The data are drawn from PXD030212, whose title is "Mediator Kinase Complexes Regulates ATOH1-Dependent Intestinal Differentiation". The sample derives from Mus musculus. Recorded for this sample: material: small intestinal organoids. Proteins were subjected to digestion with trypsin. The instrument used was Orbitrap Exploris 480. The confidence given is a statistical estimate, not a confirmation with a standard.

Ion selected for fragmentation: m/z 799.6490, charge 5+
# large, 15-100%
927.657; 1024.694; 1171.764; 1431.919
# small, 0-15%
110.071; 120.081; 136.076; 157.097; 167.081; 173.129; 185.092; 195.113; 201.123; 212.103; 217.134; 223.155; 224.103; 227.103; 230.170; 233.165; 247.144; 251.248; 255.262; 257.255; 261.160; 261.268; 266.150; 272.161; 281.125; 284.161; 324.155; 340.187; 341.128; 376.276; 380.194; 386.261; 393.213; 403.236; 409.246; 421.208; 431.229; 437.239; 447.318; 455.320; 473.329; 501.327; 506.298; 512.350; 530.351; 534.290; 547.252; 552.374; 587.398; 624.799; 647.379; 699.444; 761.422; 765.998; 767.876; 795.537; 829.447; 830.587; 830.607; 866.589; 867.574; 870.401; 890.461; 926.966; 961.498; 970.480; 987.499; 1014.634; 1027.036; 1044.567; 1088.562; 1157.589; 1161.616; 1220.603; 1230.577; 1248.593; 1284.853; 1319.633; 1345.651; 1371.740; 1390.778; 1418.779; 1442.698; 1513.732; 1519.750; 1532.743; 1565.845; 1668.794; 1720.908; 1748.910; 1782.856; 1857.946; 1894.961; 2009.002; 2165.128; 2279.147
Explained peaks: {"376.28": "y(1)", "473.33": "y(2)", "830.59": "y(3)", "1024.69": "y(5)", "1171.76": "y(6)", "1284.85": "y(7)", "1431.92": "y(8)", "766.00": "y(9)++", "201.12": "b(2)", "272.16": "b(3)", "1161.62": "b(9)", "1519.75": "b(12)", "970.48": "b(16)++", "455.32": "y(2)-H2O", "173.13": "a(2)", "157.10": "int(PS-CO)", "167.08": "int(PS-H2O)", "185.09": "int(PS)", "195.11": "int(PP)", "212.10": "int(GGP)", "227.10": "int(PE)", "233.17": "int(FI-CO)", "247.14": "int(VF)", "261.16": "int(FI)", "266.15": "int(PSV-H2O)", "284.16": "int(PSV)", "324.16": "int(PPE)", "340.19": "int(PEL)", "421.21": "int(PPPE)", "431.23": "int(PSVF)", "437.24": "int(PPEL)", "534.29": "int(PPPEL)", "552.37": "int(PPK[+229.1629])", "647.38": "int(PPPELL)", "699.44": "int(FPPK[+229.1629])", "890.46": "int(PSTC[+57.0215]SK[+229.1629])", "120.08": "Imm-F", "230.17": "cleaved tag"}
Matches:
- TVAPSTC[+57.0215]SK[+229.1629]PTC[+57.0215]PPPELLGGPSVFIFPPK[+229.1629]PK[+229.1629] - 0.99
Theoretical neutral mass: 3993.2080 Da
Matched intensity: 58%
Bond coverage: 13 of 30